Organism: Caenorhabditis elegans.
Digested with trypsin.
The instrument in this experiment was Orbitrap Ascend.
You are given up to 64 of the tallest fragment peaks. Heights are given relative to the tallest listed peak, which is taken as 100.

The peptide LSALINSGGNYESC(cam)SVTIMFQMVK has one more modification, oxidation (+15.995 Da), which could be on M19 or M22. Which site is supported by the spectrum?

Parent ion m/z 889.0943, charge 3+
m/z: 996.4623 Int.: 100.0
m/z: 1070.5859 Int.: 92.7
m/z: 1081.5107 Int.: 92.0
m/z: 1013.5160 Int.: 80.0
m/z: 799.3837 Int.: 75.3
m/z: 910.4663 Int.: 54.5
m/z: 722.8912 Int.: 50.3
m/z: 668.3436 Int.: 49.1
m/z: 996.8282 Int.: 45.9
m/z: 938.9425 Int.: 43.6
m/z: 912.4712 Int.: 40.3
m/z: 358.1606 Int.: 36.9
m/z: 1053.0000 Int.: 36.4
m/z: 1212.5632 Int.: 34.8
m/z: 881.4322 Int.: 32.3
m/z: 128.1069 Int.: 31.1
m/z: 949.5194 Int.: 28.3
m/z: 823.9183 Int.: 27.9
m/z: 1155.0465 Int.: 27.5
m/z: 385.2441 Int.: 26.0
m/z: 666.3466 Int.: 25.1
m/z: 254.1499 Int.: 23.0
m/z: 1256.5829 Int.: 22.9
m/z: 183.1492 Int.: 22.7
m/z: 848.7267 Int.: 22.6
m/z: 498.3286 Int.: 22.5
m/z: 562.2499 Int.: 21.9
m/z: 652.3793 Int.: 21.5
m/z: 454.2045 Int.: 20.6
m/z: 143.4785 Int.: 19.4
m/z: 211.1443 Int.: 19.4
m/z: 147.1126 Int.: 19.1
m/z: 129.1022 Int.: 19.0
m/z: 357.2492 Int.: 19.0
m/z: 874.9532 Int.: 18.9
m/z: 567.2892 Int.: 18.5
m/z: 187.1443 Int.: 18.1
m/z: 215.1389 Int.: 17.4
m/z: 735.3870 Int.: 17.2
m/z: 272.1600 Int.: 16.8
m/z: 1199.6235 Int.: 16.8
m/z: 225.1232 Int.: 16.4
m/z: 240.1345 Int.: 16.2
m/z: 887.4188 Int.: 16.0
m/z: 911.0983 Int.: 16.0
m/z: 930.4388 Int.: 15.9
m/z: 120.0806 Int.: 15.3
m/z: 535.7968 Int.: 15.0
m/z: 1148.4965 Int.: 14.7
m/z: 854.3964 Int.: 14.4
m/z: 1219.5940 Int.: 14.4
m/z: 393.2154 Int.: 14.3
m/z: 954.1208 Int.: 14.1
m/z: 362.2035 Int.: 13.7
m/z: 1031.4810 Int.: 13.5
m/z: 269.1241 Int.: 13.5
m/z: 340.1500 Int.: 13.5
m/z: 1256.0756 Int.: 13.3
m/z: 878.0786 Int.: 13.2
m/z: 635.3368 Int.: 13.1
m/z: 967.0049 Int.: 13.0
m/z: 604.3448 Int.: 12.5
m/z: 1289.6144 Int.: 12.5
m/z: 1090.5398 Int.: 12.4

With the modification on M22 there is a fit to y3 at 393.2154 and y5 at 668.3436; with it on M19 there is not. The location is M22: LSALINSGGNYESC(cam)SVTIMFQM(ox)VK.

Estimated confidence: firm
What each peak is:
- F immonium, 120.0806
- y1-H2O, 129.1022
- y1, 147.1126
- b3-H2O, 254.1499
- b3, 272.1600
- a4, 357.2492
- b4, 385.2441
- y3, 393.2154
- b5, 498.3286
- y5-CH4SO, 604.3448
- y5, 668.3436
- y6-CH4SO, 735.3870
- y6, 799.3837
- b10-NH3, 910.4663
- y7, 912.4712
- y8-CH4SO, 949.5194
- y8, 1013.5160
- y10, 1199.6235
- b12, 1219.5940